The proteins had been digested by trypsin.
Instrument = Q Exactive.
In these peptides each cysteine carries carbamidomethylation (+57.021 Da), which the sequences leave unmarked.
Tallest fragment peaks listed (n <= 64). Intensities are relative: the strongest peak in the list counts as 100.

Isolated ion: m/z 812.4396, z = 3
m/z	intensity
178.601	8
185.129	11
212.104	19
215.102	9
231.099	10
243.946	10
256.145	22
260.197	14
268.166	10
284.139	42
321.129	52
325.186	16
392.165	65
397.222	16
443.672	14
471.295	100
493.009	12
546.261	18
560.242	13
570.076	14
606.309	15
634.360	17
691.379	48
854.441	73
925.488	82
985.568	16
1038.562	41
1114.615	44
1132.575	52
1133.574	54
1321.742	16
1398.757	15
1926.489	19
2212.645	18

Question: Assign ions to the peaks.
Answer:
260.197	y2 +LK
471.295	y4 +PN
634.360	y5 +Y
691.379	y6 +G
854.441	y7 +Y
925.488	y8 +A
1038.562	y9 +I
185.129	b2 +AI
546.261	b5 +TEM
985.568	b9
1114.615	b10 +E
268.166	b3-H2O
212.104	int. PN
231.099	int. TE
256.145	int. PW-CO
284.139	int. PW
325.186	int. PNL
397.222	int. PWI

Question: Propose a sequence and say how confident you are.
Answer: AITEMLKVVEPWIAYGYPNLK
Match confidence: near certain

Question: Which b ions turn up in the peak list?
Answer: b2, b5, b9 and b10.

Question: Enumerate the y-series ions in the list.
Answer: y2, y4, y5, y6, y7, y8 and y9.